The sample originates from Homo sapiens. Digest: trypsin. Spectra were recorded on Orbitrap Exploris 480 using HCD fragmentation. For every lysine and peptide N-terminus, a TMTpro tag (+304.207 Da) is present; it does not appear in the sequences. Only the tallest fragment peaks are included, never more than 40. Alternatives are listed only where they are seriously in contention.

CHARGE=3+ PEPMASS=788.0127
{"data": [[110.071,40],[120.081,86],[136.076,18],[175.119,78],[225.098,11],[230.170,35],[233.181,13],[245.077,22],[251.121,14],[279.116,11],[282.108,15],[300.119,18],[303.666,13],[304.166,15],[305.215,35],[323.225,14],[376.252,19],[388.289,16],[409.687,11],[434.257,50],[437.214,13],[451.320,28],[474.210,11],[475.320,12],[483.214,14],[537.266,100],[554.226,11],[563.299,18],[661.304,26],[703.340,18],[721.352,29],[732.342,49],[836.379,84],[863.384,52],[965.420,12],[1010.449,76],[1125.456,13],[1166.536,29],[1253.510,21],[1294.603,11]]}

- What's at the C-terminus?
  It is arginine (R).

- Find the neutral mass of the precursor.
  Result 2361.016 Da; calc: (m/z − 1.00728) × 3.

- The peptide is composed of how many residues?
  19 residues.

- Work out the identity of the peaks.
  {"110.071": "immonium H", "120.081": "immonium F", "175.119": "y1", "225.098": "SH internal", "245.077": "DE internal", "251.121": "FM-28 internal", "279.116": "FM internal", "282.108": "PSD-18 internal", "300.119": "PSD internal", "304.166": "GVF internal", "305.215": "whole tag", "434.257": "b1", "437.214": "y3", "537.266": "b2", "661.304": "y5", "703.340": "b4-18", "721.352": "b4", "732.342": "y6", "836.379": "b5", "863.384": "y7", "965.420": "b6", "1010.449": "y8", "1125.456": "b8", "1166.536": "y10", "1253.510": "b10", "1294.603": "y12"}

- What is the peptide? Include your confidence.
  ECPSDECGAGVFMASHFDR [0.99]

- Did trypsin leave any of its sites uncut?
  None were missed.

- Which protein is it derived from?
  Ubiquitin-ribosomal protein eS31 fusion protein (RPS27A, P62979), residues 120 to 138.

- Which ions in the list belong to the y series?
  y1, y3, y5, y6, y7, y8, y10 and y12.

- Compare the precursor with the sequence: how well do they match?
  The error is +0.6 ppm, given a calculated m/z of 788.0122.